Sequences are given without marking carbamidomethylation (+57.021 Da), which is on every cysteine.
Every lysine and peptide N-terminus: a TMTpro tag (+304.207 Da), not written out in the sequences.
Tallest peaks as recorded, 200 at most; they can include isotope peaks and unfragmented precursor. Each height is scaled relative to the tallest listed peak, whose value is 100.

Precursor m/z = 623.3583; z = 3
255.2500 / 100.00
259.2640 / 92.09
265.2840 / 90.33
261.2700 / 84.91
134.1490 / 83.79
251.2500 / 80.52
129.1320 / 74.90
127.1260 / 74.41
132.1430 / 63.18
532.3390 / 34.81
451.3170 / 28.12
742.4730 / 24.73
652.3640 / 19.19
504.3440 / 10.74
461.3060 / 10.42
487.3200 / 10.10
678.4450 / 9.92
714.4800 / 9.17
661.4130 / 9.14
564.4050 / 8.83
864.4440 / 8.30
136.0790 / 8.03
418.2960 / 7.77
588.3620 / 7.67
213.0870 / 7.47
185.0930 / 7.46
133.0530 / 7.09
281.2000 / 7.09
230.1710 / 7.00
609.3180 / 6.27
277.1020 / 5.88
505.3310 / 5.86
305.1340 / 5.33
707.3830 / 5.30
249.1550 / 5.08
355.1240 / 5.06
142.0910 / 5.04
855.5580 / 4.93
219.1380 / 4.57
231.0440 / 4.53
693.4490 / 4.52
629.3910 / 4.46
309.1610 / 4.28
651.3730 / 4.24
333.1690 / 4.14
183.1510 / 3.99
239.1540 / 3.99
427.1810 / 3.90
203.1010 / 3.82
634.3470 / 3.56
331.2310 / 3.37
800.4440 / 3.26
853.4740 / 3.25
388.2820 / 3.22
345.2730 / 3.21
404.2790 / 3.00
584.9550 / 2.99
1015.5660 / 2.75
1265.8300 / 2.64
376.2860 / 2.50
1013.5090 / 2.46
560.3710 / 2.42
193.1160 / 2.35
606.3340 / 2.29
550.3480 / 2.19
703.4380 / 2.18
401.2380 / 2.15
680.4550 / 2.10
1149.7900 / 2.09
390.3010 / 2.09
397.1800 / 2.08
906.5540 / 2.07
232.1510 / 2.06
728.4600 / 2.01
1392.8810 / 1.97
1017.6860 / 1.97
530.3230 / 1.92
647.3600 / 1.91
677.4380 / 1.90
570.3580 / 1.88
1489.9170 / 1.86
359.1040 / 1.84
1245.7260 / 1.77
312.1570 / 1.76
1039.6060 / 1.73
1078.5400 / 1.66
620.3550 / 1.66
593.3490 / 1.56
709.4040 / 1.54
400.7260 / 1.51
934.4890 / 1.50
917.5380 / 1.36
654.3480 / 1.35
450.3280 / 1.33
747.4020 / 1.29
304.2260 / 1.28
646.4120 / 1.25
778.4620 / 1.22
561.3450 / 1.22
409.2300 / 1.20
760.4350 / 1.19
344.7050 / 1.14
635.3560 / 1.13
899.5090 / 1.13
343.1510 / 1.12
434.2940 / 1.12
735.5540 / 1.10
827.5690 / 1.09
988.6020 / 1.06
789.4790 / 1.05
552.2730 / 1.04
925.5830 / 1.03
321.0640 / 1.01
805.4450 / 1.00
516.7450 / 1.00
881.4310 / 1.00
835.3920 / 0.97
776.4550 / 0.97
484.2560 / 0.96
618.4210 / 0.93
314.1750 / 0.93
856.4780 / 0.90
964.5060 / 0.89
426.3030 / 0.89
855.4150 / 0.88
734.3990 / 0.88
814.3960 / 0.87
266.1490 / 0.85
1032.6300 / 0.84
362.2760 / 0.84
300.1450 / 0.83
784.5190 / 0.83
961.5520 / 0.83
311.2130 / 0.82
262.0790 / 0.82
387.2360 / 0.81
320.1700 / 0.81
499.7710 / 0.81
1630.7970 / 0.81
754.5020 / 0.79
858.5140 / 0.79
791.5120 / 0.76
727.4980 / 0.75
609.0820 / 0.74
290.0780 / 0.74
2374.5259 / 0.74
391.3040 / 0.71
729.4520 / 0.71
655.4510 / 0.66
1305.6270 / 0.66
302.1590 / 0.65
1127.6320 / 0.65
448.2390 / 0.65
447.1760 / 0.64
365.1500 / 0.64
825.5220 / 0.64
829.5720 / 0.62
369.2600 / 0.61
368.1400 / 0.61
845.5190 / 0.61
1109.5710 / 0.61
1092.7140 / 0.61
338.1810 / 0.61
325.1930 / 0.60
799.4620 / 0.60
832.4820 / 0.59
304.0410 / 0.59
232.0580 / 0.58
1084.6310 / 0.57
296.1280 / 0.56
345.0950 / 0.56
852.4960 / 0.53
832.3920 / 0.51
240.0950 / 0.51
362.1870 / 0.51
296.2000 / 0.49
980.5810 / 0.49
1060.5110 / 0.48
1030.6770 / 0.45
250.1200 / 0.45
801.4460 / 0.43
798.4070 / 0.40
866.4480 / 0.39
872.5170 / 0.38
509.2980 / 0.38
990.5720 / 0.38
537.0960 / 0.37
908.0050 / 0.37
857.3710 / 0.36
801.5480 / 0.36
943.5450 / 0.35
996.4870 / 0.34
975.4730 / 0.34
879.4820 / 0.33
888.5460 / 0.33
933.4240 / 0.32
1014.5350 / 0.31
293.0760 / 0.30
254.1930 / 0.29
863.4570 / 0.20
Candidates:
* VGAPLICCEIK (confidence 99%)
Modified residues: only the fixed ones | Formula: C70[13C]14H144N16[15N]4O22S2 | Intensity explained: 36% | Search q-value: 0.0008 | Precursor neutral mass: 1867.053 Da | Residues the ladder does not order: none
Peak assignments:
127.13 reporter
129.13 reporter
132.14 reporter
134.15 reporter
376.29 a1
404.28 b1
434.29 y1-NH3
451.32 y1
461.31 b2
504.34 a3
532.34 b3
564.41 y2
629.39 b4
693.45 y3
714.48 a5
742.47 b5
827.57 a6
853.47 y4
855.56 b6
996.49 y5-NH3
1013.51 y5
1109.57 y6-NH3

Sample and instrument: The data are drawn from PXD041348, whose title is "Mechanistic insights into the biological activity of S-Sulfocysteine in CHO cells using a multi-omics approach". The sample was obtained from Cricetulus griseus. The sample: run type: fraction series; strain: CHO-K1 GS; material: cells; extract: tryptic peptides, high pH reversed-phase fraction; fraction: fraction 3. Digestion of the proteins employed trypsin. Spectra from timsTOF Pro.